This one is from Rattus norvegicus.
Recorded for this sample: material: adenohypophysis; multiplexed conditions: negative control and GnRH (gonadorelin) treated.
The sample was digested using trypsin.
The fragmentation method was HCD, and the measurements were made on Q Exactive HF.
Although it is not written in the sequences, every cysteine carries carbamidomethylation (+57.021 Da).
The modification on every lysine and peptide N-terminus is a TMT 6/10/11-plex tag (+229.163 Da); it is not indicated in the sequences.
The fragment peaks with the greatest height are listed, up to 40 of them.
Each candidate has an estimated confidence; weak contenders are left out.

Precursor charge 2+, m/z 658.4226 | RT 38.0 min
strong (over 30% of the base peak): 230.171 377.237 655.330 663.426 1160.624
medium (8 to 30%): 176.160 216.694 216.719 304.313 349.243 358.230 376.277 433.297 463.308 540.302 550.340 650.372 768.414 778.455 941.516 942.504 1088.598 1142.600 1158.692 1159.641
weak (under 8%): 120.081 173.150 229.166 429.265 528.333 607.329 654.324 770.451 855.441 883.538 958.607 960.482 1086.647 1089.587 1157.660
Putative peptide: QAVELLGK
Confidence: high, 90%
Alternatives: none in contention
PTMs: only the fixed ones | Mass error: +2.3 ppm | Cleavages seen: 6 of 7 | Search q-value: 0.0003 | Measured neutral mass: 1314.831 Da | Residues the ladder does not order: E4-L5
Peak assignments:
| m/z | ion |
|---|---|
| 230.171 | cleaved tag |
| 358.230 | b1 |
| 376.277 | y1 |
| 429.265 | b2 |
| 433.297 | y2 |
| 528.333 | b3 |
| 770.451 | b5 |
| 883.538 | b6 |
| 958.607 | y7 |